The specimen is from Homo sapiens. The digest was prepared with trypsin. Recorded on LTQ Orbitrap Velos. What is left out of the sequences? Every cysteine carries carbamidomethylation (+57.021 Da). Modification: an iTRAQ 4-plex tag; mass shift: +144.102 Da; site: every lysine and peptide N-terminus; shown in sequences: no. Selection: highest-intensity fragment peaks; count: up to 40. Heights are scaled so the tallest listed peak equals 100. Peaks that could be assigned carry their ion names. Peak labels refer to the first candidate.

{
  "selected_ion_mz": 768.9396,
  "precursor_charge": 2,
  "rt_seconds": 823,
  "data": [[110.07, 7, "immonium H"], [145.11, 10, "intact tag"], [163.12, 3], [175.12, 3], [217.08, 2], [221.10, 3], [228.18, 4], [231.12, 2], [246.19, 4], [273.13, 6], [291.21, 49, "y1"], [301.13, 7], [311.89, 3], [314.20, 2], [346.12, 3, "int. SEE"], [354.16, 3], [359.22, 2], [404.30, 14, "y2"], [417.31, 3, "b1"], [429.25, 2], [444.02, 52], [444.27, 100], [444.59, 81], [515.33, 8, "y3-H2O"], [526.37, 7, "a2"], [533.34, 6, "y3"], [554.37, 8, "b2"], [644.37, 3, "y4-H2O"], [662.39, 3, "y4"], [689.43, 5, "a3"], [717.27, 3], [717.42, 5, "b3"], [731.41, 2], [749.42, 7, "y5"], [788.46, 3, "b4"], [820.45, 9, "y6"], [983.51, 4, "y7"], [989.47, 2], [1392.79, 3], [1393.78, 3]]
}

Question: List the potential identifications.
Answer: KHYASEEIK
How sure: almost certain

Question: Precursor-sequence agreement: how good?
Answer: Error in ppm: -1.7 (calculated m/z 768.9409).